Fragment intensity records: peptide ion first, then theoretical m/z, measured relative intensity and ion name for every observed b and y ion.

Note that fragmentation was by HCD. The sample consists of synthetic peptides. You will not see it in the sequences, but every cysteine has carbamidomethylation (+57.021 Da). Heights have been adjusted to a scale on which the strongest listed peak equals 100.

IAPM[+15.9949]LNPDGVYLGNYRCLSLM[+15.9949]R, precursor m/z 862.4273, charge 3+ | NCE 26
965.469 / 100 <y16++>
1022.491 / 43 <y17++>
1079.033 / 38 <y18++>
859.429 / 24 <y14++>
1201.077 / 14 <y20++>
795.385 / 10 <y6+>
185.128 / 5 <b2+>
542.301 / 5 <b5+>
656.344 / 5 <b6+>
781.384 / 5 <y12++>
1152.550 / 5 <y19++>

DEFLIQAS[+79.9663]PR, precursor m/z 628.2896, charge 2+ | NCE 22
751.350 / 100 <y6+>
392.145 / 80 <b3+>
505.229 / 67 <b4+>
638.266 / 53 <y5+>
864.434 / 47 <y7+>
245.077 / 44 <b2+>
506.255 / 38 <y8++>
510.207 / 32 <y4+>
618.313 / 30 <b5+>
439.170 / 25 <y3+>
1011.502 / 22 <y8+>
272.172 / 21 <y2+>
746.372 / 10 <b6+>
817.409 / 9 <b7+>
376.179 / 7 <y6++>
175.119 / 4 <y1+>
432.721 / 4 <y7++>

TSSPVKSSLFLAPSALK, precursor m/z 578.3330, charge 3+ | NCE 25
515.319 / 100 <y5+>
586.356 / 97 <y6+>
772.956 / 84 <y15++>
699.440 / 80 <y7+>
729.440 / 57 <y14++>
887.483 / 41 <b9+>
846.508 / 38 <y8+>
1034.552 / 37 <b10+>
189.087 / 24 <b2+>
423.758 / 17 <y8++>
258.163 / 14 <y5++>
517.779 / 13 <b10++>
774.399 / 13 <b8+>
816.472 / 12 <y16++>
293.682 / 11 <y6++>
574.322 / 9 <b11++>
350.224 / 8 <y7++>
147.113 / 5 <y1+>
631.379 / 5 <y12++>
276.119 / 4 <b3+>
444.245 / 4 <b9++>
1133.656 / 4 <y11+>
387.703 / 2 <b8++>
418.266 / 2 <y4+>
472.240 / 2 <b5+>
609.840 / 2 <b12++>
680.914 / 2 <y13++>
1046.625 / 2 <y10+>
1147.636 / 2 <b11+>
1218.673 / 1 <b12+>

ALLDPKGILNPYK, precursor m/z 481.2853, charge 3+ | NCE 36
804.461 / 100 <y7+>
407.229 / 68 <y3+>
515.308 / 64 <y9++>
185.128 / 37 <b2+>
932.556 / 26 <y8+>
466.782 / 23 <y8++>
521.272 / 21 <y4+>
634.356 / 20 <y5+>
147.113 / 19 <y1+>
310.176 / 15 <y2+>
1029.609 / 11 <y9+>
747.440 / 7 <y6+>
413.239 / 3 <b4+>
510.292 / 3 <b5+>
629.364 / 3 <y11++>
298.213 / 2 <b3+>
572.822 / 2 <y10++>
695.409 / 2 <b7+>
808.493 / 2 <b8+>
685.906 / 1 <y12++>

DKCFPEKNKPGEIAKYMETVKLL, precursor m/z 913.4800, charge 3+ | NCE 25
1183.580 / 100 <b20++>
373.281 / 57 <y3+>
1094.606 / 43 <y19++>
772.382 / 32 <b13++>
807.901 / 32 <b14++>
871.948 / 32 <b15++>
1248.156 / 32 <y21++>
551.228 / 29 <b4+>
1134.045 / 21 <b19++>
1168.140 / 21 <y20++>
244.129 / 18 <b2+>
245.186 / 18 <y2+>
404.160 / 18 <b3+>
574.282 / 18 <b9++>
796.442 / 18 <y14++>
1083.522 / 18 <b18++>
715.840 / 14 <b12++>
1247.627 / 14 <b21++>
953.480 / 11 <b16++>
1147.556 / 11 <b9+>

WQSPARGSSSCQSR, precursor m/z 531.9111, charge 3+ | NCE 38
640.294 / 100 <y12++>
704.323 / 54 <y13++>
596.778 / 38 <y11++>
175.119 / 20 <y1+>
868.358 / 16 <y8+>
390.210 / 12 <y3+>
499.230 / 8 <b4+>
724.304 / 8 <y6+>
262.151 / 4 <y2+>
315.145 / 4 <b2+>
550.240 / 4 <y4+>
811.336 / 4 <y7+>
512.733 / 3 <y9++>
548.252 / 3 <y10++>

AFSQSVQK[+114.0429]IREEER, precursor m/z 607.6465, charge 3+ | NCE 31
801.913 / 100 <y12++>
694.368 / 58 <y10++>
694.868 / 30 <b11++>
758.397 / 22 <y11++>
650.852 / 15 <y9++>
601.318 / 14 <y8++>
219.113 / 12 <b2+>
304.162 / 5 <y2+>
537.289 / 4 <y7++>
175.119 / 3 <y1+>
875.448 / 3 <y13++>
306.145 / 2 <b3+>
759.389 / 2 <b12++>
433.204 / 1 <y3+>

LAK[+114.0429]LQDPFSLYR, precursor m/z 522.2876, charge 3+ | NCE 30
538.298 / 100 <y4+>
782.420 / 68 <y6+>
391.713 / 54 <y6++>
783.436 / 47 <b6+>
685.367 / 44 <y5+>
392.222 / 26 <b6++>
427.266 / 21 <b3+>
451.266 / 17 <y3+>
897.446 / 14 <y7+>
185.128 / 12 <b2+>
338.182 / 12 <y2+>
690.867 / 11 <y10++>
540.350 / 10 <b4+>
175.119 / 7 <y1+>
668.409 / 6 <b5+>
726.386 / 6 <y11++>
1025.505 / 6 <y8+>
334.708 / 3 <b5++>
440.748 / 3 <b7++>
449.227 / 3 <y7++>
1138.589 / 3 <y9+>
270.679 / 2 <b4++>
880.489 / 2 <b7+>
343.187 / 1 <y5++>

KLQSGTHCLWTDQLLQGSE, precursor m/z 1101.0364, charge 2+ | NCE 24
955.483 / 100 <b16++>
891.454 / 50 <b15++>
1027.510 / 35 <b18++>
834.912 / 30 <b14++>
983.994 / 30 <b17++>
420.173 / 25 <y4+>
533.257 / 20 <y5+>
774.399 / 10 <y7+>
778.370 / 10 <b13++>
1025.520 / 10 <b9+>
1211.599 / 10 <b10+>
646.341 / 5 <y6+>
752.405 / 5 <b7+>
990.474 / 5 <y9+>
1176.553 / 5 <y10+>

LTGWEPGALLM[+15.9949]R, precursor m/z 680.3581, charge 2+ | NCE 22
773.434 / 100 <y7+>
587.282 / 38 <b5+>
902.476 / 25 <y8+>
458.240 / 11 <b4+>
1145.577 / 11 <y10+>
215.139 / 8 <b2+>
573.292 / 7 <y10++>
623.816 / 7 <y11++>
387.221 / 5 <y7++>
548.323 / 5 <y4+>
435.238 / 3 <y3+>
451.742 / 3 <y8++>
676.381 / 3 <y6+>
175.119 / 2 <y1+>
322.154 / 2 <y2+>
544.781 / 2 <y9++>
619.360 / 2 <y5+>
812.394 / 2 <b8+>
925.478 / 2 <b9+>
1088.556 / 2 <y9+>
272.160 / 1 <b3+>
684.335 / 1 <b6+>

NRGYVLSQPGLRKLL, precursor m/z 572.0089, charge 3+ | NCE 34
796.540 / 100 <y7+>
590.305 / 70 <b5+>
398.774 / 41 <y7++>
703.389 / 31 <b6+>
491.236 / 19 <b4+>
790.421 / 19 <b7+>
699.488 / 16 <y6+>
918.479 / 12 <b8+>
735.420 / 7 <b13++>
1011.631 / 7 <y9+>
395.714 / 6 <b7++>
352.198 / 5 <b6++>
132.102 / 4 <y1+>
924.599 / 4 <y8+>
271.151 / 3 <b2+>
529.382 / 3 <y4+>
642.466 / 3 <y5+>
245.186 / 2 <y2+>
295.656 / 2 <b5++>
791.962 / 2 <b14++>
246.122 / 1 <b4++>
328.173 / 1 <b3+>
373.281 / 1 <y3+>
506.319 / 1 <y9++>

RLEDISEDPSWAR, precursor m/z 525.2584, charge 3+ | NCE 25
616.320 / 100 <y5+>
627.346 / 70 <b5+>
308.664 / 67 <y5++>
514.262 / 42 <b4+>
958.448 / 39 <b8+>
714.378 / 33 <b6+>
731.347 / 30 <y6+>
519.267 / 27 <y4+>
843.421 / 23 <b7+>
860.390 / 14 <y7+>
366.177 / 13 <y6++>
432.235 / 11 <y3+>
357.693 / 8 <b6++>
947.422 / 8 <y8+>
246.156 / 5 <y2+>
399.235 / 5 <b3+>
175.119 / 2 <y1+>
474.215 / 2 <y8++>
422.214 / 1 <b7++>
430.698 / 1 <y7++>
479.727 / 1 <b8++>